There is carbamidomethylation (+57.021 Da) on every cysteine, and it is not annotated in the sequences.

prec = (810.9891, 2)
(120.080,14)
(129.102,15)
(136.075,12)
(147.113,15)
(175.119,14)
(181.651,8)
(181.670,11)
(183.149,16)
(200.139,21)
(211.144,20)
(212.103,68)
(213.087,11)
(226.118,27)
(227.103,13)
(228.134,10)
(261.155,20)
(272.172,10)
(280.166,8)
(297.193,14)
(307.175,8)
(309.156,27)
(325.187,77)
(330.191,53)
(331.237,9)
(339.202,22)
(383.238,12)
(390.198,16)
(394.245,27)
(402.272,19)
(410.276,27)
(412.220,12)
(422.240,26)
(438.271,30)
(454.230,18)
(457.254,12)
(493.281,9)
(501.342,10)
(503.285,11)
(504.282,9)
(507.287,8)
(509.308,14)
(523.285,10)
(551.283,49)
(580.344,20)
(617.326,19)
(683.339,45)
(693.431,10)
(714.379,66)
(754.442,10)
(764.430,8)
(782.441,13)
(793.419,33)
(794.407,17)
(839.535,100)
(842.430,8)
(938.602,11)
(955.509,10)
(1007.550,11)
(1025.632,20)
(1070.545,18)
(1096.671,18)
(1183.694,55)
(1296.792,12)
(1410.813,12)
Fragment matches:
839.54  y8
325.19  b3
1183.69  y12
438.27  b4
410.28  a4
339.20  internal-PQL
1025.63  y10
580.34  internal-PQLVAA
211.14  b2
402.27  y4
1096.67  y11
183.15  a2
147.11  y1
129.10  y1-H2O
509.31  internal-PQLVA
297.19  a3
782.44  b8
1296.79  y13
412.22  internal-PNIS
938.60  y9
1007.55  b10
501.34  y5
754.44  y15²⁺
331.24  y3
507.29  b5-H2O
307.18  b3-H2O
764.43  b8-H2O
Potential peptides: {"LPNISASVPQLVAAIK": 0.99}
Calculated mass: 1619.9610 Da
Precursor error: +1.6 ppm
Bonds covered: 13 of 15
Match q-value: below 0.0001
Species: Mycobacterium tuberculosis

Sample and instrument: The biological material was derived from Mycobacterium tuberculosis H37Rv. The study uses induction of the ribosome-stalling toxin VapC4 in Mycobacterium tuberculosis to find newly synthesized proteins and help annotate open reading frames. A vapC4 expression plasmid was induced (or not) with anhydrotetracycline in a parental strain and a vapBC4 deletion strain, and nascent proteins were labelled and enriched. The proteins were cleaved with trypsin. Run on Orbitrap Eclipse.